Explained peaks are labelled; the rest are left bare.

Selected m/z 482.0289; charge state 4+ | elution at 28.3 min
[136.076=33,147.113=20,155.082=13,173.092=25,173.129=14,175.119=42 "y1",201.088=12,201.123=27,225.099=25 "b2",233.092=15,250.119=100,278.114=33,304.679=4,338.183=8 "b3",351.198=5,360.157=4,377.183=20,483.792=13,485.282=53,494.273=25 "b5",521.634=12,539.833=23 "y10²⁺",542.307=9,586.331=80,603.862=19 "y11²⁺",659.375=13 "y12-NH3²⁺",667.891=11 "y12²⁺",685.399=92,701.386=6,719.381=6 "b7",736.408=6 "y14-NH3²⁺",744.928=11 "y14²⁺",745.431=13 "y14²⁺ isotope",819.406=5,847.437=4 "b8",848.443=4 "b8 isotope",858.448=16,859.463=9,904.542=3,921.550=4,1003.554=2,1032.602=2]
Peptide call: HSLVGPQQIGGRPAPVRR
Confidence in the match: 90%
Mods: none
Elemental formula: C83H141N31O22
Matched intensity: 25%
From protein: SH3KBP1-binding protein 1 (Shkbp1, Q6P7W2)
Location: 143-160
Species: Mus musculus
Measured neutral mass: 1924.086 Da

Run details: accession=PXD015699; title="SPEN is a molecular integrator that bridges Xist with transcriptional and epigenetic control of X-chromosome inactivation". Sample origin: Mus musculus. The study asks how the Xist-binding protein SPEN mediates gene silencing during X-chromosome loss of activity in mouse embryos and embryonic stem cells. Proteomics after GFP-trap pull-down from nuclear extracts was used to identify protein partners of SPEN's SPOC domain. Cleavage enzyme: trypsin. Fragmentation by HCD; spectra measured on Q Exactive HF-X.